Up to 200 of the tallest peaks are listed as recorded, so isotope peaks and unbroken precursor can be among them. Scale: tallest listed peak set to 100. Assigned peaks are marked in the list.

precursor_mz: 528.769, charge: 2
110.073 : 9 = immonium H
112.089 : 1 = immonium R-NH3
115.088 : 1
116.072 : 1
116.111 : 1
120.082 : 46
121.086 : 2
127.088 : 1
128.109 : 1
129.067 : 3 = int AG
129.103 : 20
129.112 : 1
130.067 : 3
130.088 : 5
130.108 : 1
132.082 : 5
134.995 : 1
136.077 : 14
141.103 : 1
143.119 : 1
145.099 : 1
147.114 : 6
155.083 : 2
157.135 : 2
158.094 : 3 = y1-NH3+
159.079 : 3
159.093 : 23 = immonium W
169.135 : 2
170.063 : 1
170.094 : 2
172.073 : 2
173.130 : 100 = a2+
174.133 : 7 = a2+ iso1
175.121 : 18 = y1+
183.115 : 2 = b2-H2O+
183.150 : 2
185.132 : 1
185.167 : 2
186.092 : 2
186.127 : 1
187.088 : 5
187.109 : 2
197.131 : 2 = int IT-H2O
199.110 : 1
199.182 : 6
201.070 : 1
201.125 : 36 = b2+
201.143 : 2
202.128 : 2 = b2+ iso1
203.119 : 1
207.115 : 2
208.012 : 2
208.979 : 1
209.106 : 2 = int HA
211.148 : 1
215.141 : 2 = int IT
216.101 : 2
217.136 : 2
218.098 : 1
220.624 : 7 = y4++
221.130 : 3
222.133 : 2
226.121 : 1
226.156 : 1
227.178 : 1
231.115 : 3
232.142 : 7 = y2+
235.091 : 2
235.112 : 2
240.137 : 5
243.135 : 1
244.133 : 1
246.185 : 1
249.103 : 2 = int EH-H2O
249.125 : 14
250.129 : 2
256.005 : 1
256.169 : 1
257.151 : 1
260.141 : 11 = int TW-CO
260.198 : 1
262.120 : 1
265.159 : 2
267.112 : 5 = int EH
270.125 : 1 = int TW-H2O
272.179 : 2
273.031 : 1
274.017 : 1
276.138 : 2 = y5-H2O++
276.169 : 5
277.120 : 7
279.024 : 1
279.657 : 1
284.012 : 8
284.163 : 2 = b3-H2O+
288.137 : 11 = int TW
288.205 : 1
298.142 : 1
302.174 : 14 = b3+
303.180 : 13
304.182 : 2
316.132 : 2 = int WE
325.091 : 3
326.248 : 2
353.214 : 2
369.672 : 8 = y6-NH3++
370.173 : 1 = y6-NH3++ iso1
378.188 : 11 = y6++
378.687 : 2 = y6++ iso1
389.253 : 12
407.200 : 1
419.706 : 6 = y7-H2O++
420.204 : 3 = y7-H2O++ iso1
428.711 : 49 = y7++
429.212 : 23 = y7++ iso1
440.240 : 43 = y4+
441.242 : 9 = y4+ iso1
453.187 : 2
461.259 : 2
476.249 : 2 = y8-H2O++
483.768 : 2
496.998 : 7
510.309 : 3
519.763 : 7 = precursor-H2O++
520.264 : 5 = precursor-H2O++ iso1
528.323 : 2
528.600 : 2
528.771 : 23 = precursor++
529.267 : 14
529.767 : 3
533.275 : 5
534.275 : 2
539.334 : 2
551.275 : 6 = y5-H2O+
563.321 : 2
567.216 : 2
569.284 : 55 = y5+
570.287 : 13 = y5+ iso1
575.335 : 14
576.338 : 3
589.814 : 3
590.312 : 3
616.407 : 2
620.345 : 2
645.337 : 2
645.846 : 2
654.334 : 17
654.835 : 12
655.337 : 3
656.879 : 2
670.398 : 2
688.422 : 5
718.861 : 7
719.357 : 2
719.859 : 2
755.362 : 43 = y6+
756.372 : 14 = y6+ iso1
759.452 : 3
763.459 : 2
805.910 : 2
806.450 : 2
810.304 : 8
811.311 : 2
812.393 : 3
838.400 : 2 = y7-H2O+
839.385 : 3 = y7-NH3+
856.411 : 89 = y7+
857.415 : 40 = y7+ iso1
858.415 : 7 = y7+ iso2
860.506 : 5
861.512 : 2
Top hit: SITWEHAGR
Certainty: high, 99%
PTMs: none | Monoisotopic mass: 1055.5148 Da | Explained intensity: 63% | Backbone bonds with an ion: 6 of 8 | Observed mass: 1055.523 Da

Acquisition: Sample source (organism): Homo sapiens. MS/MS fragmentation: HCD.